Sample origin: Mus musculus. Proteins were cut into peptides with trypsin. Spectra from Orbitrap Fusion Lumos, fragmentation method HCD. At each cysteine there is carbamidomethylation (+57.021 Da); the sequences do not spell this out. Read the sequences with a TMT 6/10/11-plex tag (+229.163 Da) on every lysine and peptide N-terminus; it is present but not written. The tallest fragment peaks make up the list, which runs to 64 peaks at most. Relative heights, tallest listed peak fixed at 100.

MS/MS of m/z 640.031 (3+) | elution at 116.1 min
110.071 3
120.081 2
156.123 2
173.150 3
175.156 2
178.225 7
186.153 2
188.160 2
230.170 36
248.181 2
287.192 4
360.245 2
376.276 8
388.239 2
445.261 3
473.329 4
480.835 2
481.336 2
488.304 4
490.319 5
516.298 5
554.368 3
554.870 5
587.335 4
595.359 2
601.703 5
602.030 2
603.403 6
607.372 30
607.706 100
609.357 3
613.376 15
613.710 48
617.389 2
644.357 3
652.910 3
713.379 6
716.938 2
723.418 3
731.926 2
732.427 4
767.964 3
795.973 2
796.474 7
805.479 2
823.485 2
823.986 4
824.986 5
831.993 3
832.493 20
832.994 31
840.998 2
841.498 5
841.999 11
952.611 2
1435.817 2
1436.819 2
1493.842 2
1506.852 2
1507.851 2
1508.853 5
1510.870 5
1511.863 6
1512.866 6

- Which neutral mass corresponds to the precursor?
  The expression (m/z − 1.00728) × 3 evaluates to 1917.071 Da.

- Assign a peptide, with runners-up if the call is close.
  GTGAAGS(ph)FKLNK, probability 99%

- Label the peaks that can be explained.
  120.08: imm F; 230.17: cleaved tag; 287.19: b1; 360.25: a2; 376.28: y1; 388.24: b2; 445.26: b3; 480.84: y4(2+); 481.34: y4(2+) 13C; 488.30: a4; 490.32: y2; 516.30: b4; 554.37: y5(2+); 587.34: b5; 603.40: y3; 607.37: p-98(3+); 609.36: b9-98(2+); 617.39: y7-98(2+); 644.36: b6; 652.91: y8-98(2+); 713.38: b7-98; 716.94: y10-98(2+)

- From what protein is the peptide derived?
  Histone H1.1 (H1-1, P43275), residues 100 to 111.

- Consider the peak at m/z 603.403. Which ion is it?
  Peak at m/z 603.403, assigned y3: the last 3 residues (LNK), charge 1+.

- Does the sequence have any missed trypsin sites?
  Number missed: 1, directly after K9.